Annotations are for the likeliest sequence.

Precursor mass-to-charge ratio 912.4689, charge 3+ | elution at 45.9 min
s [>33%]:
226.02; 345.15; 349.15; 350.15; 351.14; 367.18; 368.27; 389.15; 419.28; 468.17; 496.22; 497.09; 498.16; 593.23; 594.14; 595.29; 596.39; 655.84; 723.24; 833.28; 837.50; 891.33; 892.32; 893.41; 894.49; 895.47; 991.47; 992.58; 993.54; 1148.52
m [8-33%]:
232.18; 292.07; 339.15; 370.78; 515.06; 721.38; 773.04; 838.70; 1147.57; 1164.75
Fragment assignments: 232.18 [y2] | 837.50 [y8] | 1148.52 [y11] | 991.47 [y18++] | 893.41 [b16++] | 1147.57 [y22-H2O++] | 838.70 [y8 iso1]
Top hit: FFEAGSDQTKEPYSVVIPPPNVTGR (fairly high)
Modifications: none; Theoretical neutral mass: 2734.3602 Da; Precursor mass error: +9.0 ppm; Intensity explained: 18%; Cleavages seen: 5 of 24; Source protein: Valine--tRNA ligase (valS, Q05873); Protein positions: 30-54; Taxon: Bacillus subtilis; Residues the ladder does not order: F1-D7, Q8-S14, P18-T23, G24-R25

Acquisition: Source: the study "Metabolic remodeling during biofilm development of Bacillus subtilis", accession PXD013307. Source species: Bacillus subtilis subsp. subtilis NCIB 3610 = ATCC 6051 = DSM 10. Conditions of this sample: strain: NCIB 3610; material: pellicle biofilm cells; time: 32 h. Enzymatic digestion was performed using trypsin. Method used for fragmentation: HCD. Fragment tolerance: 0.5 m/z.